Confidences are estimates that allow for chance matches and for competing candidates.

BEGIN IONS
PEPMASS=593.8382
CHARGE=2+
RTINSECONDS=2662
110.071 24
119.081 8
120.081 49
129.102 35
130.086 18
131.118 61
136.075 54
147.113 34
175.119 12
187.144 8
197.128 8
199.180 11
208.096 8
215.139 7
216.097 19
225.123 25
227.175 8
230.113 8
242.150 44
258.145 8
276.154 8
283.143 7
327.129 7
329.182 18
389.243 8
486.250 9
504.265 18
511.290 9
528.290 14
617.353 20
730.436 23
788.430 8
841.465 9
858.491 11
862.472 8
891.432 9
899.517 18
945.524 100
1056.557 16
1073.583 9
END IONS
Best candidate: LQSQLLS(fo)LEK
Conf.: 45%
Next best: LQSQLLS(fo)IEK [45%]
I/L variants: identical fragment masses.
Precursor neutral mass: 1185.662 Da
Peak identities under the best match: y1-H2O 129.102; y1-NH3 130.086; y1 147.113; int LL-CO 199.180; int QS 216.097; b2-NH3 225.123; int LL 227.175; b2 242.150; y2-H2O 258.145; y2 276.154; b3 329.182; y3 389.243; y4 504.265; y9-H2O^2 528.290; y5 617.353; y6 730.436; y7-NH3 841.465; y7 858.491; y8 945.524; y9-NH3 1056.557; y9 1073.583

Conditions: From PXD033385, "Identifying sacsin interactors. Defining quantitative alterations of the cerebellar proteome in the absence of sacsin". The study's record names Homo sapiens and Mus musculus. Recorded for this sample: strain: C57BL/6; material: cerebellum; genotype: Sacs knockout; extract: whole tissue lysate (8 M urea); method: Orbitrap Exploris 480. Proteolysis was carried out with trypsin. Fragmentation mode: HCD.